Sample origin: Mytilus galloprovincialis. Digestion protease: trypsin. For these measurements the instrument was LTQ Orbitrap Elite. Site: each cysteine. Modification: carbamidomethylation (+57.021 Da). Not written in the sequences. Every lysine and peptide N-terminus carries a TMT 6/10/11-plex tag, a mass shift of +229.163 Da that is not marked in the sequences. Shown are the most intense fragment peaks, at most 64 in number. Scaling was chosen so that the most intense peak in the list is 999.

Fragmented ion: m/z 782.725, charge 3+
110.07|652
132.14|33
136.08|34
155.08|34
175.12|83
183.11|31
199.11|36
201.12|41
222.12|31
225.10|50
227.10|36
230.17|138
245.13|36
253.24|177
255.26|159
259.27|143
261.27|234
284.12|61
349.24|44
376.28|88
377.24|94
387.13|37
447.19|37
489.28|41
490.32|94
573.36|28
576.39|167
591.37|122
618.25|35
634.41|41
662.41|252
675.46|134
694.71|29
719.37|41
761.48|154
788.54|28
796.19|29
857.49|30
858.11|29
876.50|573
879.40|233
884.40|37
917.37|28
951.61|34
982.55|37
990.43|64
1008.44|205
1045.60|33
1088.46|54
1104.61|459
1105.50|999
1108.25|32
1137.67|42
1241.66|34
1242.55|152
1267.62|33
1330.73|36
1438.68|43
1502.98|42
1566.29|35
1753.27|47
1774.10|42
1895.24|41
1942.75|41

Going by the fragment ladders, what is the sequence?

The precursor ion at m/z 782.725 carries charge 3+, so its neutral mass is 2345.153 Da.

The y series is read from the C-terminus and starts from water plus a proton (19.018):
y1 175.12: +156.10 = R
y? 489.28: +314.16 = an unresolved gap
y? 719.37: +230.09 = a gap, perhaps E + T, or M + V
y? 879.40: +160.03 = C(+57.02)
y? 1008.44: +129.04 = E
y? 1105.50: +97.06 = P
y? 1242.55: +137.05 = H
From the final y ion to the whole peptide (MH+): 1103.61 = an unresolved gap

The b ions, taken from the N-terminus, build up from a proton (1.007):
b1 377.24: +376.23 = F with the terminal +229.16
b2 490.32: +113.08 = L/I
b3 591.37: +101.05 = T
b4 662.41: +71.04 = A
b5 761.48: +99.07 = V
b6 876.50: +115.02 = D
b8 1104.61: +228.11 = a gap, perhaps D + L/I, or E + V, or M + P
b9 1241.66: +137.05 = H

Together the steps give FLTAVD[228.11]HPEC[230.09][314.16]R, with each open stretch written as its mass. Leu and Ile weigh the same, so both are written L.

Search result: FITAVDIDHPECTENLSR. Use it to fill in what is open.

228.11: ID, 228.111 by calculation
230.09: TE, 230.090 by calculation
314.16: NLS, 314.159 by calculation
Calculated mass 2345.152 Da; observed 2345.153 Da.

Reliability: 99%
Peak labels:
110.07 → imm H
175.12 → y1
183.11 → LS-H2O internal
199.11 → PE-CO internal
201.12 → LS internal
227.10 → PE internal
230.17 → tag ion
245.13 → y2-NH3
349.24 → a1
377.24 → b1
387.13 → PEC internal
489.28 → y4
490.32 → b2
573.36 → b3-H2O
591.37 → b3
634.41 → a4
662.41 → b4
719.37 → y6
761.48 → b5
876.50 → b6
879.40 → y7
990.43 → y8-H2O
1008.44 → y8
1088.46 → y9-NH3
1104.61 → b8
1105.50 → y9
1241.66 → b9
1242.55 → y10